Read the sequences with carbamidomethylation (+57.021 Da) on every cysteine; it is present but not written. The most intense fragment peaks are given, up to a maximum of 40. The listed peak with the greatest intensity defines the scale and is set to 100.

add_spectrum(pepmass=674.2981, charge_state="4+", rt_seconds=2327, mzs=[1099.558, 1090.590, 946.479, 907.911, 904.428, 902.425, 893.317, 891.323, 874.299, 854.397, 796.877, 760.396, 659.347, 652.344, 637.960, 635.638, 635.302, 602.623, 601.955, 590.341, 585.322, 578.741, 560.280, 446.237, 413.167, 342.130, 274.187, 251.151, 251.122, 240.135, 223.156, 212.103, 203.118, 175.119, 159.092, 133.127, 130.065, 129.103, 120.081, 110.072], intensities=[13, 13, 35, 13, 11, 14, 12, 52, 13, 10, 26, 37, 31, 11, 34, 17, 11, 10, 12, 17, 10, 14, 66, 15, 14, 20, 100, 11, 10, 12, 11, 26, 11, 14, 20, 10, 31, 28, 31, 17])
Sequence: FMNHSCNPNCETQKWTVNGDVR [probable]
Calculated mass: 2693.1533 Da; Mass error: +3.7 ppm; Cleavages seen: 10 of 21; Source protein: Histone-lysine N-methyltransferase NSD3 (NSD3, Q9BZ95); Measured neutral mass: 2693.163 Da; Order taken from the database: F1-N7, P8-N9, C10-E11, T12-K14, G19-D20
Identified fragments:
110.07: imm. H
120.08: imm. F
159.09: imm. W
175.12: y1
212.10: int. NP
251.12: a2
274.19: y2
446.24: y4
560.28: y5
601.96: y15³⁺
652.34: y11²⁺
659.35: y6
760.40: y7
796.88: y13²⁺
874.30: b7-NH3
891.32: b7
902.43: y15²⁺
946.48: y8

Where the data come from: The sample comes from Homo sapiens. Conditions of this sample: extract: whole proteome; method: triplex SILAC (light/medium/heavy), basic reversed-phase fractionation, Q Exactive; silac mix: light DMSO, medium lenalidomide 1 uM, heavy lenalidomide 10 uM; fraction: 08. Proteolysis was carried out with trypsin. Frag. method: HCD.